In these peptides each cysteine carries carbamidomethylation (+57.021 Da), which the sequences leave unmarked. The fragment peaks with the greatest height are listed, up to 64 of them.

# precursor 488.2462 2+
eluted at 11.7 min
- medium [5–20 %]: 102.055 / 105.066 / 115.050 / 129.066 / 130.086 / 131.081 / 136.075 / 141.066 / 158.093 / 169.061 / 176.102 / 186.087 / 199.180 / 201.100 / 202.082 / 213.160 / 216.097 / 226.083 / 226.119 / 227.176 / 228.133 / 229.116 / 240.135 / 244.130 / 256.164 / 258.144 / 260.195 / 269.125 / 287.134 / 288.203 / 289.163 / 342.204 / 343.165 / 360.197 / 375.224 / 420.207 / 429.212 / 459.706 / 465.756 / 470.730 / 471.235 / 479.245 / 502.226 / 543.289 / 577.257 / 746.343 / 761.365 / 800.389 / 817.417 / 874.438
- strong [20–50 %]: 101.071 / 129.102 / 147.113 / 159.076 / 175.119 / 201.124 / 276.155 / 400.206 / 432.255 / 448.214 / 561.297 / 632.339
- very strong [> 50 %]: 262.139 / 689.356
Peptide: TGQGAEGSIR (99%)
Molecular formula: C38H66N14O16 | Matched intensity: 47% | Cleavages seen: 8 of 9 | From protein: Bms1-type G domain-containing protein (AXG93_3265s1030, A0A176VMA5) | Location: 1115-1124 | Observed mass: 974.478 Da | Order taken from the database: G7-S8
Labelled peaks: 101.071: imm. Q; 102.055: imm. E; 131.081: a2; 141.066: b2-H2O; 158.093: y1-NH3; 159.076: b2; 175.119: y1; 240.135: internal-GSI-H2O; 258.144: internal-GSI; 269.125: b3-H2O; 287.134: b3; 288.203: y2; 400.206: y8-H2O(2+); 429.212: y9-NH3(2+); 432.255: y4; 479.245: prec-H2O(2+); 543.289: y5-H2O; 561.297: y5; 632.339: y6; 689.356: y7; 800.389: y8-NH3; 817.417: y8; 874.438: y9

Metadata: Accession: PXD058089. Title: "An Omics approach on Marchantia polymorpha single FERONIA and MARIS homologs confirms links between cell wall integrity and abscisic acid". The sample under study is from Marchantia polymorpha. The sample: run type: fraction series; material: thallus with rhizoids; pooled conditions: Tak-1, Tak-2, Mpfer-1, Mpmri-1; extract: strong cation exchange fractionation; fraction: SCX fraction 5. The digest was prepared with trypsin. Precursors were fragmented using HCD; instrument: Q Exactive Plus.